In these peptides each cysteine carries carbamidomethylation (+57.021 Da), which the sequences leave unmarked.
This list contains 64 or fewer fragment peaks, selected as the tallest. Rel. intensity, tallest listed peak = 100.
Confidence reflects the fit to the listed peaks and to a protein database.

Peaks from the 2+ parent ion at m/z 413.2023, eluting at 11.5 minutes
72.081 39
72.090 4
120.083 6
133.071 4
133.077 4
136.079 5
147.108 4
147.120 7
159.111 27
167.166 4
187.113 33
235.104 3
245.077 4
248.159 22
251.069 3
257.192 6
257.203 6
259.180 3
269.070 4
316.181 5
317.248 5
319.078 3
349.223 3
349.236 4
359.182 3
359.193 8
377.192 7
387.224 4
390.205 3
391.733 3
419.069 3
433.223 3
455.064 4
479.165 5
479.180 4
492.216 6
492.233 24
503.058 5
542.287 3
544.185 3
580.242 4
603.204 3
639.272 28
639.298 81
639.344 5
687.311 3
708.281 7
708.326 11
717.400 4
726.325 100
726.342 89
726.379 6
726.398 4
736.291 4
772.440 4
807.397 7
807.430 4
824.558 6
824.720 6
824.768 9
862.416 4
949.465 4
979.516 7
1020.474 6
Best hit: VSFDETK
Probability: 90%
Not ruled out: none found
Modifications: none | Chemical formula: C36H56N8O14 | Precursor mass error: -1.9 ppm | From protein: Large ribosomal subunit protein uL1 (rplA, A0A423V2J2) | Residues: 177-183 | Precursor neutral mass: 824.390 Da | Residues whose order the peaks leave open: D4-E5, T6-K7
Annotated peaks: y2 +TK 248.159; y4 +DE 492.233; y5 +F 639.298; y6 +S 726.325; y3-H2O 359.193; y6-H2O 708.326; a2 159.111; int(DE) 245.077; int(SFDE) 479.180; imm(V) 72.081; imm(F) 120.083

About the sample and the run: This sample is of Streptomyces globisporus origin. Sample conditions: material: mycelium; setting: rhizosphere isolate of wild medicinal plants; medium: ISP-4 broth; time: 3 days growth; extract: intracellular proteins, tryptic digest. Proteins were digested with trypsin. The instrument in this experiment was TripleTOF 5600.